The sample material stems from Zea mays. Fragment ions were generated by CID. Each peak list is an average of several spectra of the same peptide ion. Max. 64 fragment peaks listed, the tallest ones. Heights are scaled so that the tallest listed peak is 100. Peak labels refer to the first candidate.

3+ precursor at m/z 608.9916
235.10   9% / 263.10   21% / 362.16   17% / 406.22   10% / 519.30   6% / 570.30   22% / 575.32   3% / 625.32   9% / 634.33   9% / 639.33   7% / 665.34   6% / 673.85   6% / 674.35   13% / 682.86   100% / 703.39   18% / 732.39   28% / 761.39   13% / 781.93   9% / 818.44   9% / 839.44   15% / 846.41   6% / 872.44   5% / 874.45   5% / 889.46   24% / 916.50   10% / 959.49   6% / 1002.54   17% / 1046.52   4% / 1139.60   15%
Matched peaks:
| m/z | ion |
|---|---|
| 406.22 | y4 |
| 519.30 | y5 +L |
| 761.39 | y7 +NQ |
| 889.46 | y8 +Q |
| 1002.54 | y9 +I |
| 1139.60 | y10 +H |
| 570.30 | y10^2 |
| 634.33 | y11^2 +Q |
| 682.86 | y12^2 +P |
| 732.39 | y13^2 +V |
| 781.93 | y14^2 +V |
| 839.44 | y15^2 +D |
| 263.10 | b2 +FD |
| 362.16 | b3 +V |
| 872.44 | y8-NH3 |
| 625.32 | y11-H2O^2 |
| 673.85 | y12-H2O^2 |
| 674.35 | y12-NH3^2 |
| 1046.52 | b9-H2O |
| 235.10 | a2 |
Matches:
  FDVVPQHIQNQLSTAK	99%
Modified residues: none | Elemental formula: C81H129N23O25 | Bonds covered: 11 of 15 | Order not shown by the fragments: N10-Q11, S13-K16